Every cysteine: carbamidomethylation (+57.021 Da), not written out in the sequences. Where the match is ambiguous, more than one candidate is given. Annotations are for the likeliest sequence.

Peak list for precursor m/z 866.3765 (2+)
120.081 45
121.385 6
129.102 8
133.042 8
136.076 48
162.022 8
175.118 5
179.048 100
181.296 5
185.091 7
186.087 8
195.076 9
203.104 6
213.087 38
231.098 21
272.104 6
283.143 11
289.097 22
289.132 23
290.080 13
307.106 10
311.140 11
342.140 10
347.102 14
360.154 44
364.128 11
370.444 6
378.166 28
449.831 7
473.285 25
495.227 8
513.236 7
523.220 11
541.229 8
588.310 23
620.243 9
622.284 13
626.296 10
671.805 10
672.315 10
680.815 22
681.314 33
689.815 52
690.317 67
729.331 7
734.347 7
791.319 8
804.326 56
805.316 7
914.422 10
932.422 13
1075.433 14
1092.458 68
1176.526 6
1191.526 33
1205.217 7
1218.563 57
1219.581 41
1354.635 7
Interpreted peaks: 179.048 y1, 1092.458 y10, 804.326 y8, 136.076 immonium Y, 120.081 immonium F, 360.154 b3-H2O, 213.087 b2-H2O, 1191.526 y11, 378.166 b3, 289.132 internal CK, 289.097 y2-H2O, 231.098 b2, 347.102 y3-NH3, 1075.433 y10-NH3, 932.422 y9, 290.080 y2-NH3, 622.284 b5-H2O, 364.128 y3, 311.140 internal FY, 283.143 internal FY-CO, 523.220 b4-H2O, 914.422 y9-H2O, 307.106 y2, 620.243 y6, 186.087 internal QG, 541.229 b4, 133.042 immonium C(cam), 185.091 internal PS, 513.236 b8++, 203.104 a2
Candidate sequences:
1. ETFYVCKPSQGAGQC [near certain, 99%]
Molecular formula: C73H110N20O25S2 | Calculated monoisotopic mass: 1730.7392 Da | Explained intensity: 60% | Bond coverage: 11 of 14 | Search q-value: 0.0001 | From protein: Galactokinase (galK, P0A6T4)

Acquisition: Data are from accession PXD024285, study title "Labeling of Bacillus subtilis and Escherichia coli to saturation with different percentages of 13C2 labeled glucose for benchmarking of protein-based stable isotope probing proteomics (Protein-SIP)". The study's record names Escherichia coli and Bacillus subtilis subsp. subtilis 6051-HGW. Sample details: strain: K12; material: cells; medium: M9 minimal medium with glucose; treatment: glucose-2-13C labeling; dose: 0% 13C2 glucose (natural abundance). The enzyme used for digestion was trypsin. Fragmentation: HCD; instrument: Q Exactive Plus.